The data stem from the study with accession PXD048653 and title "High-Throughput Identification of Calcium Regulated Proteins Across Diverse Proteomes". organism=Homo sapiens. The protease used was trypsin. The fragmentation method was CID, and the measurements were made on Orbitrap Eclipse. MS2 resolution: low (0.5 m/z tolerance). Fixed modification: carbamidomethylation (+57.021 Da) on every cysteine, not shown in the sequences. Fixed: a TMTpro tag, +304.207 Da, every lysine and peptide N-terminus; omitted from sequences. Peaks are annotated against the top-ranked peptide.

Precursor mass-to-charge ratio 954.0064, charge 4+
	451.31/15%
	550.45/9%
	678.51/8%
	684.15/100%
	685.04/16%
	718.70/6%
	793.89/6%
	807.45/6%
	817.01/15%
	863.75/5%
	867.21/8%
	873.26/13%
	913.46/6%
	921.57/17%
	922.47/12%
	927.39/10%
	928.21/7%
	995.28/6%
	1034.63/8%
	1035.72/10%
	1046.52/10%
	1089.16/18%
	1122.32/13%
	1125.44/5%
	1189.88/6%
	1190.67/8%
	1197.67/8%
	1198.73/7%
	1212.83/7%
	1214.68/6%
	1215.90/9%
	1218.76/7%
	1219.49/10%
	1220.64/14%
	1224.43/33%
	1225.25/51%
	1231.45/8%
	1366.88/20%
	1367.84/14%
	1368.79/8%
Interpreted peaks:
y1 451.31
y2 550.45
y3 678.51
y4 807.45
y5 921.57
y6 1034.63
y7 1197.67
y9++ 718.70
y17++ 1224.43
b7 1366.88
b7++ 684.15
b12++ 995.28
b14++ 1125.44
b15++ 1189.88
b18+++ 927.39
b16-H2O++ 1231.45
y5 13C 922.47
b7 13C 1367.84
Ranked matches:
#1 LATDKNDPHLCDFIETHYLNEQVK (prob. 90%)
Molecular formula: C151[13C]21H269N37[15N]6O51S
Theoretical neutral mass: 3812.0025 Da
Error: -1.6 ppm
Intensity explained: 53%
Cleavages seen: 11 of 23
Neutral mass: 3811.996 Da